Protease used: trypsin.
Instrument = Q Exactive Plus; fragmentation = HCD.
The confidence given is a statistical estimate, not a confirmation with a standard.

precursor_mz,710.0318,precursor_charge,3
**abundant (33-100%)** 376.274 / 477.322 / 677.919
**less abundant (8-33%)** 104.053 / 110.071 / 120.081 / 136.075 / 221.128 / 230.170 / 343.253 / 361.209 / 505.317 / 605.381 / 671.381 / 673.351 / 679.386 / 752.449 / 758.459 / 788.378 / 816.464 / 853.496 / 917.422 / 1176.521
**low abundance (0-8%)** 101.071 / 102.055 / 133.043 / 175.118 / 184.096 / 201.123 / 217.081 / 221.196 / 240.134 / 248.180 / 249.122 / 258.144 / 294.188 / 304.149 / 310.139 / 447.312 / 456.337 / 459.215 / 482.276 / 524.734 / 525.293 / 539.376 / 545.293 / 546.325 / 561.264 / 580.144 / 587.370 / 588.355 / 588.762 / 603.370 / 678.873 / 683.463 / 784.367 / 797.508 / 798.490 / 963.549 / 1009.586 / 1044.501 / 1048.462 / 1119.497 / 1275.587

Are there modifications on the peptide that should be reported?
Yes. Present: a TMT 6/10/11-plex tag on the N-terminus, deamidation on N5 and a TMT 6/10/11-plex tag on K15.

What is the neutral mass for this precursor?
Applying (m/z − 1.00728) × 3 yields 2127.074 Da.

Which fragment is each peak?
y1 +K[TMT6plex]	376.27
y2 +T	477.32
y3 +Q	605.38
y4 +F	752.45
y5 +T	853.50
y7 +GV	1009.59
b1 +[TMT6plex]-M	361.21
b3 +PS	545.29
b4 +Q	673.35
b5 +N[Deamidated]	788.38
b6 +E	917.42
b7 +M	1048.46
b8 +A	1119.50
b9 +G	1176.52
b10 +V	1275.59
y3-18	587.37
y3-17	588.36
y3-18^2+	294.19
internal VT	201.12
internal TF-28	221.13
internal GVT-18	240.13
internal TF	249.12
internal GVT	258.14
immonium Q	101.07
immonium E	102.06
immonium M	104.05
immonium F	120.08
tag ion	230.17

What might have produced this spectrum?
1) [TMT6plex]-MPSQN[Deamidated]EMAGVTFQTK[TMT6plex] (confidence 98%)

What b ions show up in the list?
b1, b3, b4, b5, b6, b7, b8, b9 and b10.

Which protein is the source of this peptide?
NAD(P)H:quinone oxidoreductase (wrbA, A0ABX6NCL7), residues 178 to 192.

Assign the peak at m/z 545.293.
The signal at m/z 545.293 corresponds to b3, namely the first 3 residues (MPS), charge 1+.